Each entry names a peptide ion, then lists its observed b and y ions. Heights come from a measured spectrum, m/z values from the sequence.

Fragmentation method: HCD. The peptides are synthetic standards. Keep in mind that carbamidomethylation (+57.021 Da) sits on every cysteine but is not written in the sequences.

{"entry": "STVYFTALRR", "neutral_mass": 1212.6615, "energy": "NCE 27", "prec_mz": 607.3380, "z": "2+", "MZ": [175.12,189.09,288.16,308.70,331.22,382.23,444.30,451.22,463.76,513.30,515.34,616.39,763.46,926.52,1025.59,1039.56], "y": [100,27,37,4,6,9,5,19,38,35,15,31,30,26,7,65], "annotation": ["y1+","b2+","b3+","y5++","y2+","y6++","y3+","b4+","y7++","y8++","y4+","y5+","y6+","y7+","y8+","b9+"]}

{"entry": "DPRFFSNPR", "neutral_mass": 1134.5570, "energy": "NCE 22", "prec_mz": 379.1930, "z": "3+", "MZ": [136.59,175.12,193.61,213.09,237.13,258.63,272.17,310.66,332.17,369.19,375.68,386.21,432.70,462.25,473.25,510.77,516.26,620.32,663.32,750.36,767.38,864.40], "y": [8,10,3,1,5,3,91,3,5,15,11,47,2,19,100,19,42,9,12,8,4,1], "annotation": ["y2++","y1+","y3++","b2+","y4++","b4++","y2+","y5++","b5++","b3+","b6++","y3+","b7++","y7++","y4+","y8++","b4+","y5+","b5+","b6+","y6+","b7+"]}

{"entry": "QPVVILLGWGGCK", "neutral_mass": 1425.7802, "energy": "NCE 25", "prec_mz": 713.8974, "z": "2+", "MZ": [147.11,226.12,307.14,325.19,364.16,421.19,424.26,502.27,537.34,551.81,607.27,649.87,650.42,664.29,763.51,777.37,820.53,890.46,1003.54,1102.61,1201.68], "y": [9,4,4,8,5,19,3,3,5,2,12,3,3,97,4,60,3,100,58,15,9], "annotation": ["y1+","b2+","y2+","b3+","y3+","y4+","b4+","y9++","b5+","y10++","y5+","y12++","b6+","y6+","b7+","y7+","b8+","y8+","y9+","y10+","y11+"]}

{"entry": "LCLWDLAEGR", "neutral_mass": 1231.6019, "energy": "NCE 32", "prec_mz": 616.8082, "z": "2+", "MZ": [175.12,232.14,274.12,361.18,387.21,432.22,545.30,560.27,573.29,660.33,688.31,846.41,959.49,1119.53], "y": [4,13,76,5,13,18,35,3,3,51,2,94,100,11], "annotation": ["y1+","y2+","b2+","y3+","b3+","y4+","y5+","y9++","b4+","y6+","b5+","y7+","y8+","y9+"]}

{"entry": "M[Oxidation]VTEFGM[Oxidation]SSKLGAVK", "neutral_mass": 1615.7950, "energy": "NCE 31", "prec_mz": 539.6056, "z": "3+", "MZ": [147.11,246.18,247.11,308.21,317.22,348.16,351.73,374.24,395.25,468.76,477.20,487.32,497.27,570.81,615.42,624.27,635.33,650.80,681.29,685.85,702.45,735.39,789.48,936.52,993.54,1140.61,1269.65], "y": [28,9,38,1,2,10,2,10,4,6,2,10,55,72,5,1,25,1,1,100,7,11,13,2,9,6,1], "annotation": ["y1+","y2+","b2+","y6++","y3+","b3+","y7++","y4+","y8++","y9++","b4+","y5+","y10++","y11++","y6+","b5+","y12++","b12++","b6+","y13++","y7+","y14++","y8+","y9+","y10+","y11+","y12+"]}

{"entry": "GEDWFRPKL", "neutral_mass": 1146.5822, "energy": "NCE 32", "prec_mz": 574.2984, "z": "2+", "MZ": [132.10,187.07,260.20,302.10,330.71,357.25,396.18,423.75,444.70,481.27,488.18,508.75,513.35,545.79,635.25,660.42,791.35,846.50,961.53,1016.49], "y": [5,46,6,26,2,18,1,15,1,21,7,2,38,5,2,100,25,52,71,7], "annotation": ["y1+","b2+","y2+","b3+","y5++","y3+","b6++","y6++","b7++","y7++","b4+","b8++","y4+","y8++","b5+","y5+","b6+","y6+","y7+","b8+"]}

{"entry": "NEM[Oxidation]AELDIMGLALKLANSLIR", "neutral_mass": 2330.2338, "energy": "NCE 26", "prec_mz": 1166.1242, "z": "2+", "MZ": [175.12,391.13,591.21,602.36,673.40,704.29,786.48,819.32,914.58,932.40,935.55,1044.58,1063.44,1098.70,1109.10,1211.78,1268.80,1399.85,1512.93,1627.96], "y": [53,23,47,19,65,16,82,59,61,37,18,72,19,73,24,22,100,79,32,41], "annotation": ["y1+","b3+","b5+","y5+","y6+","b6+","y7+","b7+","y8+","b8+","y17++","y19++","b9+","y10+","y20++","y11+","y12+","y13+","y14+","y15+"]}